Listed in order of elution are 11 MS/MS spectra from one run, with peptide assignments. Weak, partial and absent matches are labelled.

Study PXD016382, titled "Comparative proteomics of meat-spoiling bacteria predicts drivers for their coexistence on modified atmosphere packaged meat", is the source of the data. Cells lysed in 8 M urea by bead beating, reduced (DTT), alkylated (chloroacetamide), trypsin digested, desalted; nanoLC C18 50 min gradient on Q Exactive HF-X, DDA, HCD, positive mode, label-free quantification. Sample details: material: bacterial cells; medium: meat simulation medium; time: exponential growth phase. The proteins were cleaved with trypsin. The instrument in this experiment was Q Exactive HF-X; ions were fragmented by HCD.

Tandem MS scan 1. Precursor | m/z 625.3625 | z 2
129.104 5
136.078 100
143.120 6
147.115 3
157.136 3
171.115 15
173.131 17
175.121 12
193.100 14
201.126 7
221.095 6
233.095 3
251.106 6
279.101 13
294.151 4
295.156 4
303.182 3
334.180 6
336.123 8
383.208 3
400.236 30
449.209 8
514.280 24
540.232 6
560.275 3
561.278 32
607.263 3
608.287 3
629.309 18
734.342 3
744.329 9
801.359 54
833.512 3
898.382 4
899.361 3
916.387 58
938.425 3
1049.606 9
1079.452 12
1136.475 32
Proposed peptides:
1. TVSETSASVLKK, 90%
Modified residues: none; Theoretical neutral mass: 1248.6925 Da; Intensity explained: 5%; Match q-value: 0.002; Protein: DUF2479 domain-containing protein (CNY62_01450, A0A1D2KT36); Order taken from the database: T1-V2, S3-E4, T5-K11
Fragment ions:
129.104 5 n/a
136.078 100 n/a
143.120 6 n/a
147.115 3 y1
157.136 3 n/a
171.115 15 n/a
173.131 17 a2
175.121 12 n/a
193.100 14 n/a
201.126 7 b2
221.095 6 n/a
233.095 3 n/a
251.106 6 n/a
279.101 13 n/a
294.151 4 n/a
295.156 4 n/a
303.182 3 n/a
334.180 6 n/a
336.123 8 n/a
383.208 3 n/a
400.236 30 n/a
449.209 8 n/a
514.280 24 n/a
540.232 6 n/a
560.275 3 n/a
561.278 32 n/a
607.263 3 n/a
608.287 3 n/a
629.309 18 n/a
734.342 3 n/a
744.329 9 n/a
801.359 54 n/a
833.512 3 y8
898.382 4 n/a
899.361 3 n/a
916.387 58 n/a
938.425 3 n/a
1049.606 9 n/a
1079.452 12 n/a
1136.475 32 n/a

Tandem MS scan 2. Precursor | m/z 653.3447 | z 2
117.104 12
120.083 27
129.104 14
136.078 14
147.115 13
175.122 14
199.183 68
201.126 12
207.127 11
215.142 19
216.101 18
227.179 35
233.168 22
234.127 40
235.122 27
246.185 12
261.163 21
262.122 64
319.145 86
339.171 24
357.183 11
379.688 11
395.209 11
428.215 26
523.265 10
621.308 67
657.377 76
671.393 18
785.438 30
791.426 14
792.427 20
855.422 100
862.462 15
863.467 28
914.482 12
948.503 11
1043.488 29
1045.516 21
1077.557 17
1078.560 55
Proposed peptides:
1. FLMENPDVGRK, 99%
Modified residues: none; Theoretical neutral mass: 1304.6547 Da; Intensity explained: 17%; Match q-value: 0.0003; Protein: DNA gyrase subunit B (gyrB, A0A1D2L125); Order taken from the database: F1-L2, P6-R10
Fragment ions:
117.104 12 n/a
120.083 27 immonium F
129.104 14 y1-H2O
136.078 14 n/a
147.115 13 y1
175.122 14 n/a
199.183 68 n/a
201.126 12 n/a
207.127 11 n/a
215.142 19 n/a
216.101 18 n/a
227.179 35 n/a
233.168 22 a2
234.127 40 n/a
235.122 27 n/a
246.185 12 n/a
261.163 21 b2
262.122 64 n/a
319.145 86 n/a
339.171 24 n/a
357.183 11 n/a
379.688 11 n/a
395.209 11 n/a
428.215 26 n/a
523.265 10 y9 2+
621.308 67 n/a
657.377 76 n/a
671.393 18 y6
785.438 30 y7
791.426 14 n/a
792.427 20 n/a
855.422 100 n/a
862.462 15 n/a
863.467 28 n/a
914.482 12 y8
948.503 11 n/a
1043.488 29 n/a
1045.516 21 y9
1077.557 17 n/a
1078.560 55 n/a

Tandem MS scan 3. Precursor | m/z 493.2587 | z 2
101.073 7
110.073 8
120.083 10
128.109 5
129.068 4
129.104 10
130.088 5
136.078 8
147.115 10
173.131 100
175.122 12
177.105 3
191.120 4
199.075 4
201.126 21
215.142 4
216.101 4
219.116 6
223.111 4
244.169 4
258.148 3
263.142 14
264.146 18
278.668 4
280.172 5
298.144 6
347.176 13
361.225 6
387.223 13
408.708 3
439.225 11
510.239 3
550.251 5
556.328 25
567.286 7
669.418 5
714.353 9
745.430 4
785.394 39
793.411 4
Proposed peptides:
1. SIAFQYEK, 99%
Modified residues: none; Theoretical neutral mass: 984.4916 Da; Intensity explained: 63%; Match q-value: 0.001; Order taken from the database: S1-I2, Y6-E7
Fragment ions:
101.073 7 immonium Q
110.073 8 n/a
120.083 10 immonium F
128.109 5 n/a
129.068 4 n/a
129.104 10 y1-H2O
130.088 5 y1-NH3
136.078 8 immonium Y
147.115 10 y1
173.131 100 a2
175.122 12 n/a
177.105 3 n/a
191.120 4 internal AF-CO
199.075 4 n/a
201.126 21 b2
215.142 4 n/a
216.101 4 n/a
219.116 6 internal AF
223.111 4 n/a
244.169 4 a3
258.148 3 y2-H2O
263.142 14 n/a
264.146 18 n/a
278.668 4 n/a
280.172 5 n/a
298.144 6 n/a
347.176 13 internal AFQ
361.225 6 n/a
387.223 13 n/a
408.708 3 n/a
439.225 11 y3
510.239 3 internal AFQY
550.251 5 n/a
556.328 25 n/a
567.286 7 y4
669.418 5 n/a
714.353 9 y5
745.430 4 n/a
785.394 39 y6
793.411 4 n/a

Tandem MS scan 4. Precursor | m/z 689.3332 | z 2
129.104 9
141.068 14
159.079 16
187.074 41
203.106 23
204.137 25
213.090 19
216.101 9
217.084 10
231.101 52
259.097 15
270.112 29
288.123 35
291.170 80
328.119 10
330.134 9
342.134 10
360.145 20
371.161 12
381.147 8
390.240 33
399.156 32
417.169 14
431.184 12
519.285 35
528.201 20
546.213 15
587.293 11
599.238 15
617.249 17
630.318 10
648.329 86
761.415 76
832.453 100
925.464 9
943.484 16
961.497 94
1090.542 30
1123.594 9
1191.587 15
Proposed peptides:
1. ADTEEAIEEVSGK, 99%
Modified residues: none; Theoretical neutral mass: 1376.6307 Da; Intensity explained: 94%; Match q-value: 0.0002; Protein: General stress protein (CNY62_10235, A0A1D2JXD2); Order taken from the database: A1-D2, G12-K13
Fragment ions:
129.104 9 y1-H2O
141.068 14 n/a
159.079 16 a2
187.074 41 b2
203.106 23 internal TE-CO
204.137 25 y2
213.090 19 internal TE-H2O
216.101 9 n/a
217.084 10 internal DT
231.101 52 internal TE
259.097 15 internal EE
270.112 29 b3-H2O
288.123 35 b3
291.170 80 y3
328.119 10 n/a
330.134 9 internal EEA
342.134 10 internal TEE-H2O
360.145 20 internal TEE
371.161 12 n/a
381.147 8 n/a
390.240 33 y4
399.156 32 b4-H2O
417.169 14 b4
431.184 12 internal TEEA
519.285 35 y5
528.201 20 b5-H2O
546.213 15 b5
587.293 11 y11-H2O 2+
599.238 15 b6-H2O
617.249 17 b6
630.318 10 y6-H2O
648.329 86 y6
761.415 76 y7
832.453 100 y8
925.464 9 n/a
943.484 16 y9-H2O
961.497 94 y9
1090.542 30 y10
1123.594 9 n/a
1191.587 15 y11

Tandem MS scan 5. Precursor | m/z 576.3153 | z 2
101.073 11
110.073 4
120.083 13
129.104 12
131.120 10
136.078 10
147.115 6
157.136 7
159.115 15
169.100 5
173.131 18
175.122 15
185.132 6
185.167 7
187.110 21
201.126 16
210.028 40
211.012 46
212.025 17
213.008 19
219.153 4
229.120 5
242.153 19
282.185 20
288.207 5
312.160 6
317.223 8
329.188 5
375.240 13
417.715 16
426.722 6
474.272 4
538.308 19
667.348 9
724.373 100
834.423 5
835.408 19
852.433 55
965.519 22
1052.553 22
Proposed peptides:
1. VSLQGEYSIR, 99%
Modified residues: none; Theoretical neutral mass: 1150.5982 Da; Intensity explained: 68%; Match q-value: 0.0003; Protein: Transcription-repair-coupling factor (mfd, A0A2X0SDE7); Order taken from the database: none
Fragment ions:
101.073 11 immonium Q
110.073 4 n/a
120.083 13 n/a
129.104 12 n/a
131.120 10 n/a
136.078 10 immonium Y
147.115 6 n/a
157.136 7 n/a
159.115 15 a2
169.100 5 b2-H2O
173.131 18 internal SL-CO
175.122 15 y1
185.132 6 n/a
185.167 7 n/a
187.110 21 b2
201.126 16 internal SL
210.028 40 n/a
211.012 46 n/a
212.025 17 n/a
213.008 19 n/a
219.153 4 n/a
229.120 5 n/a
242.153 19 internal LQ
282.185 20 b3-H2O
288.207 5 y2
312.160 6 n/a
317.223 8 n/a
329.188 5 internal SLQ
375.240 13 y3
417.715 16 y7-H2O 2+
426.722 6 y7 2+
474.272 4 n/a
538.308 19 y4
667.348 9 y5
724.373 100 y6
834.423 5 y7-H2O
835.408 19 y7-NH3
852.433 55 y7
965.519 22 y8
1052.553 22 y9

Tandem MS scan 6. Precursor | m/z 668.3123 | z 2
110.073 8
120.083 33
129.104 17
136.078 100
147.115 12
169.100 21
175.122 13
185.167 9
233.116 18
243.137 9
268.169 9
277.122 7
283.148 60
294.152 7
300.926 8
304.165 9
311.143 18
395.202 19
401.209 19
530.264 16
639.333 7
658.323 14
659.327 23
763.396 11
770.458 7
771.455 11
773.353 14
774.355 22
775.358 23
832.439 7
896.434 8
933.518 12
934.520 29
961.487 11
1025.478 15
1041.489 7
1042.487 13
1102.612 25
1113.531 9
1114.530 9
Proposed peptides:
1. YFEEQMITM[+15.9949]K, 99%
Modified residues: oxidation on M9; Theoretical neutral mass: 1334.5887 Da; Intensity explained: 45%; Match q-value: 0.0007; Protein: Anaerobic ribonucleoside-triphosphate reductase (nrdD, A0A291BWD3); Order taken from the database: Y1-F2, E4-Q5, M6-I7
Fragment ions:
110.073 8 n/a
120.083 33 immonium F
129.104 17 y1-H2O
136.078 100 immonium Y
147.115 12 y1
169.100 21 n/a
175.122 13 n/a
185.167 9 n/a
233.116 18 n/a
243.137 9 n/a
268.169 9 n/a
277.122 7 y2-NH3
283.148 60 a2
294.152 7 y2
300.926 8 n/a
304.165 9 n/a
311.143 18 b2
395.202 19 y3
401.209 19 n/a
530.264 16 n/a
639.333 7 y5
658.323 14 n/a
659.327 23 n/a
763.396 11 n/a
770.458 7 n/a
771.455 11 n/a
773.353 14 n/a
774.355 22 n/a
775.358 23 n/a
832.439 7 y7-CH4SO
896.434 8 y7
933.518 12 n/a
934.520 29 n/a
961.487 11 n/a
1025.478 15 y8
1041.489 7 n/a
1042.487 13 n/a
1102.612 25 n/a
1113.531 9 n/a
1114.530 9 n/a

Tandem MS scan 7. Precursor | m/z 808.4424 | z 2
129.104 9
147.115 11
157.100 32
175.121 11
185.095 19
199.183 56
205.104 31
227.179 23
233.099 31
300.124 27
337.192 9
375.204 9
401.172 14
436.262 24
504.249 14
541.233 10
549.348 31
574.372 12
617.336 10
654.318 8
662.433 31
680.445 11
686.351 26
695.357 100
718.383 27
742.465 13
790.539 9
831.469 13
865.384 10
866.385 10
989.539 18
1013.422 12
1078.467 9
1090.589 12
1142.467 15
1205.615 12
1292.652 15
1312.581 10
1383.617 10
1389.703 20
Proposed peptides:
1. LIPSDTGTITLNNEK, 99%
Modified residues: none; Theoretical neutral mass: 1614.8465 Da; Intensity explained: 59%; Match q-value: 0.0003; Order taken from the database: G7-T8, N12-E14
Fragment ions:
129.104 9 y1-H2O
147.115 11 y1
157.100 32 internal PS-CO
175.121 11 n/a
185.095 19 internal PS
199.183 56 a2
205.104 31 n/a
227.179 23 b2
233.099 31 n/a
300.124 27 internal PSD
337.192 9 n/a
375.204 9 n/a
401.172 14 internal PSDT
436.262 24 n/a
504.249 14 y4
541.233 10 n/a
549.348 31 n/a
574.372 12 n/a
617.336 10 y5
654.318 8 n/a
662.433 31 n/a
680.445 11 n/a
686.351 26 y13-H2O 2+
695.357 100 y13 2+
718.383 27 y6
742.465 13 n/a
790.539 9 n/a
831.469 13 y7
865.384 10 n/a
866.385 10 n/a
989.539 18 y9
1013.422 12 n/a
1078.467 9 n/a
1090.589 12 y10
1142.467 15 n/a
1205.615 12 y11
1292.652 15 y12
1312.581 10 n/a
1383.617 10 n/a
1389.703 20 y13

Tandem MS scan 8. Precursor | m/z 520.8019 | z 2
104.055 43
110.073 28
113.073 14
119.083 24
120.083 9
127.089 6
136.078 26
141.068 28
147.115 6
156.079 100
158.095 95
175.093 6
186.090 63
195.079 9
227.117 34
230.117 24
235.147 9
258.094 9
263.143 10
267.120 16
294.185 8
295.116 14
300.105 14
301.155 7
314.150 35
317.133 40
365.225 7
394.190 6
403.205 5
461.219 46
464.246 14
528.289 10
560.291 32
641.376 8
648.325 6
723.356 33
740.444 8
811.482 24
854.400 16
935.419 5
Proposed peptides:
1. TQAVIYAFK, 99%
Modified residues: none; Theoretical neutral mass: 1039.5702 Da; Intensity explained: 15%; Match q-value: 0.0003; Protein: DNA-binding response regulator (liaR, A0A1D2LZD5); Order taken from the database: T1-Q2
Fragment ions:
104.055 43 n/a
110.073 28 n/a
113.073 14 n/a
119.083 24 n/a
120.083 9 immonium F
127.089 6 n/a
136.078 26 immonium Y
141.068 28 n/a
147.115 6 y1
156.079 100 n/a
158.095 95 n/a
175.093 6 n/a
186.090 63 n/a
195.079 9 n/a
227.117 34 n/a
230.117 24 b2
235.147 9 n/a
258.094 9 n/a
263.143 10 n/a
267.120 16 n/a
294.185 8 y2
295.116 14 n/a
300.105 14 n/a
301.155 7 b3
314.150 35 n/a
317.133 40 n/a
365.225 7 y3
394.190 6 n/a
403.205 5 n/a
461.219 46 n/a
464.246 14 n/a
528.289 10 y4
560.291 32 n/a
641.376 8 y5
648.325 6 n/a
723.356 33 n/a
740.444 8 y6
811.482 24 y7
854.400 16 n/a
935.419 5 n/a

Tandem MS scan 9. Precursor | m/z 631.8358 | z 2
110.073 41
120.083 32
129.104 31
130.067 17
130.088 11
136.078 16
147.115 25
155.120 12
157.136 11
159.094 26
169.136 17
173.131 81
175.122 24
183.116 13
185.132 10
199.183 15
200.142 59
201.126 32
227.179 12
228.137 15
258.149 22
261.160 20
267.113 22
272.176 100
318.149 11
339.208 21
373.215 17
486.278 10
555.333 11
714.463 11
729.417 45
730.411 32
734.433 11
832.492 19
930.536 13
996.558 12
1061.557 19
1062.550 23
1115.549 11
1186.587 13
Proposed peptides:
1. HELIMSYIEK, 60%
2. another sequence or form, 40%
Fragment ions:
110.073 41 immonium H
120.083 32 n/a
129.104 31 n/a
130.067 17 n/a
130.088 11 y1-NH3
136.078 16 immonium Y
147.115 25 y1
155.120 12 n/a
157.136 11 n/a
159.094 26 n/a
169.136 17 n/a
173.131 81 n/a
175.122 24 n/a
183.116 13 n/a
185.132 10 n/a
199.183 15 n/a
200.142 59 n/a
201.126 32 n/a
227.179 12 n/a
228.137 15 n/a
258.149 22 y2-H2O
261.160 20 n/a
267.113 22 b2
272.176 100 n/a
318.149 11 n/a
339.208 21 n/a
373.215 17 n/a
486.278 10 n/a
555.333 11 n/a
714.463 11 n/a
729.417 45 n/a
730.411 32 n/a
734.433 11 n/a
832.492 19 n/a
930.536 13 n/a
996.558 12 y8
1061.557 19 n/a
1062.550 23 n/a
1115.549 11 n/a
1186.587 13 n/a

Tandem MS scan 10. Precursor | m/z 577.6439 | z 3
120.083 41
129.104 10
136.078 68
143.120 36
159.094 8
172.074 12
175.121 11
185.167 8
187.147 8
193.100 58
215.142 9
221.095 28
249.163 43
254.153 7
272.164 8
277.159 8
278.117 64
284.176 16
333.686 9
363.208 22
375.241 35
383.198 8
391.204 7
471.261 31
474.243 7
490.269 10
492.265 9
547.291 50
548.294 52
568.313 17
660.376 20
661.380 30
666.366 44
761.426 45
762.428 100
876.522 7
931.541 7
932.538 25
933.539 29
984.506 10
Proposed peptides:
1. YIGNVTVNGFPGIDHK, 90%
Modified residues: none; Theoretical neutral mass: 1729.8788 Da; Intensity explained: 30%; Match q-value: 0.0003; Order taken from the database: Y1-I2, G3-V5, T6-V7, N8-F10, P11-D14, H15-K16
Fragment ions:
120.083 41 immonium F
129.104 10 y1-H2O
136.078 68 immonium Y
143.120 36 n/a
159.094 8 n/a
172.074 12 n/a
175.121 11 n/a
185.167 8 n/a
187.147 8 n/a
193.100 58 n/a
215.142 9 n/a
221.095 28 n/a
249.163 43 a2
254.153 7 n/a
272.164 8 n/a
277.159 8 b2
278.117 64 n/a
284.176 16 y2
333.686 9 y6 2+
363.208 22 n/a
375.241 35 n/a
383.198 8 internal PGID
391.204 7 n/a
471.261 31 n/a
474.243 7 n/a
490.269 10 n/a
492.265 9 n/a
547.291 50 b5
548.294 52 n/a
568.313 17 n/a
660.376 20 n/a
661.380 30 n/a
666.366 44 y6
761.426 45 n/a
762.428 100 n/a
876.522 7 n/a
931.541 7 n/a
932.538 25 n/a
933.539 29 n/a
984.506 10 y9

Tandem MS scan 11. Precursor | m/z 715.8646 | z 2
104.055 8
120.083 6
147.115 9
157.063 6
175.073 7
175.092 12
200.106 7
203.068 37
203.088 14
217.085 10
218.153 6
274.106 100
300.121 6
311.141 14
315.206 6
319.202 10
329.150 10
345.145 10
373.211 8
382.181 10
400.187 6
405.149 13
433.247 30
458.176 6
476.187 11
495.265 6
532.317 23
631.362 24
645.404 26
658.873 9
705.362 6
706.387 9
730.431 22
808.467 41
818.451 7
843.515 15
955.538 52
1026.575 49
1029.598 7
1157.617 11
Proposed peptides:
1. SDAMAFYLVNTAK, 99%
Modified residues: none; Theoretical neutral mass: 1429.6912 Da; Intensity explained: 75%; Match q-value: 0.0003; Protein: D-alanine--D-alanyl carrier protein ligase (dltA, A0A1D2LZF9); Order taken from the database: S1-D2
Fragment ions:
104.055 8 immonium M
120.083 6 immonium F
147.115 9 y1
157.063 6 n/a
175.073 7 a2
175.092 12 internal AM-CO
200.106 7 n/a
203.068 37 b2
203.088 14 internal AM
217.085 10 n/a
218.153 6 y2
274.106 100 b3
300.121 6 n/a
311.141 14 internal FY
315.206 6 n/a
319.202 10 y3
329.150 10 n/a
345.145 10 n/a
373.211 8 n/a
382.181 10 internal AFY
400.187 6 n/a
405.149 13 b4
433.247 30 y4
458.176 6 b5-H2O
476.187 11 b5
495.265 6 internal AFYL
532.317 23 y5
631.362 24 n/a
645.404 26 y6
658.873 9 n/a
705.362 6 n/a
706.387 9 n/a
730.431 22 n/a
808.467 41 y7
818.451 7 n/a
843.515 15 n/a
955.538 52 y8
1026.575 49 y9
1029.598 7 n/a
1157.617 11 y10